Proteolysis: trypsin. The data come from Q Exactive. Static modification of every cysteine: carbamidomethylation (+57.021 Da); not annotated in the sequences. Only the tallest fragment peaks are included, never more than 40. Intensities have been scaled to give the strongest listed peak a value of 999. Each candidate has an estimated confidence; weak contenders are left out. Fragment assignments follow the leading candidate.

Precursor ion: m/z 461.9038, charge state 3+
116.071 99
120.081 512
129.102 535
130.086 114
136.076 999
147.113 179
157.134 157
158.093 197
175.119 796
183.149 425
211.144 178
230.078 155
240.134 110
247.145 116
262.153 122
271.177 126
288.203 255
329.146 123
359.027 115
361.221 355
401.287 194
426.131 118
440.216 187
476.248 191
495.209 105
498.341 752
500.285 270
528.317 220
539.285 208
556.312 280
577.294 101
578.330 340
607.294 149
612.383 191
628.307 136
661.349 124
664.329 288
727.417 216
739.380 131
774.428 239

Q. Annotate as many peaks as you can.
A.
- immonium Y, 136.076
- y1, 175.119
- y3, 361.221
- y6, 664.329
- y1-17, 158.093
- y4, 476.248
- b4, 607.294
- y10^2+, 628.307
- y2, 262.153
- b2-18, 240.134
- y5, 577.294

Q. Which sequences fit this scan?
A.
- KEWYISTDVSR | 0.99

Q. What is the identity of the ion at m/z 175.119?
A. The ion y1 accounts for m/z 175.119: the last residue (R), charge 1+.

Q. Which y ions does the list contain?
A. y1, y2, y3, y4, y5, y6 and y10.

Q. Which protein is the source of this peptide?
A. ribose-phosphate diphosphokinase (HMPREF9195_00890, A0AA87NSQ1, Treponema medium), residues 370 to 380.

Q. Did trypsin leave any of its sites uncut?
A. 1; cleavage was missed after K1.